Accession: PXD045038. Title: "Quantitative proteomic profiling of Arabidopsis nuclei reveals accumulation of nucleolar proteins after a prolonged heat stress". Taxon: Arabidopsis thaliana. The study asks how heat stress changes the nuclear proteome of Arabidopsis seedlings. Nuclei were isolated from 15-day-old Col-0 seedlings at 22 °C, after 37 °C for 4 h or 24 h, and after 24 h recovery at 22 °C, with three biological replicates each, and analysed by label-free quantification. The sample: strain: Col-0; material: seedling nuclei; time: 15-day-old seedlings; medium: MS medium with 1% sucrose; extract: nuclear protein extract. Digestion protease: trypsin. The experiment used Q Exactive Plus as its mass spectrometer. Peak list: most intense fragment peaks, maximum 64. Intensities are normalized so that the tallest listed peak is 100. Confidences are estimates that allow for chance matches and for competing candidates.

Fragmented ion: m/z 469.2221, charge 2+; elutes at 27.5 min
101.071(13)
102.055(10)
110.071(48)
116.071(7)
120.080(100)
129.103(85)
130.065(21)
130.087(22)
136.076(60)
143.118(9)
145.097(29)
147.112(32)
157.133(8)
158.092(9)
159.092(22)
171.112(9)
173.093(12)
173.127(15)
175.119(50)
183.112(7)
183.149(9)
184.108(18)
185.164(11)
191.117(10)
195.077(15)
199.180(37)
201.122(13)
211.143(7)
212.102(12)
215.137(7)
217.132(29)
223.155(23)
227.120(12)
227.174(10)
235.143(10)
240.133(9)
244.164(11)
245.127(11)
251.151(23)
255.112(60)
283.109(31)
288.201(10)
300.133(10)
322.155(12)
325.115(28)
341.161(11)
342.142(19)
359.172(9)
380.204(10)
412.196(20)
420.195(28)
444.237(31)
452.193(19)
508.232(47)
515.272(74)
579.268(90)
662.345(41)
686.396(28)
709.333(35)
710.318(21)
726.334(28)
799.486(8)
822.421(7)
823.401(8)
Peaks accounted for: y1+ (175.119), y2+ (322.155), y3+ (508.232), y4+ (579.268), y5+ (726.334), y6+ (823.401), y6++ (412.196), b2+ (212.102), b3+ (359.172), y1-NH3+ (158.092), y3-CH4SO+ (444.237), y4-CH4SO+ (515.272), b2-NH3+ (195.077), b3-H2O+ (341.161), b3-NH3+ (342.142), a2+ (184.108), imm F (120.080), imm W (159.092)
Candidate: NPFAWM(+15.99)R (prob. 99%)
Formula: C43H60N12O10S
Calculated monoisotopic mass: 936.4276 Da
Error: +2.2 ppm
Explained intensity: 38%
Taxon: Arabidopsis thaliana
Residues whose order the peaks leave open: none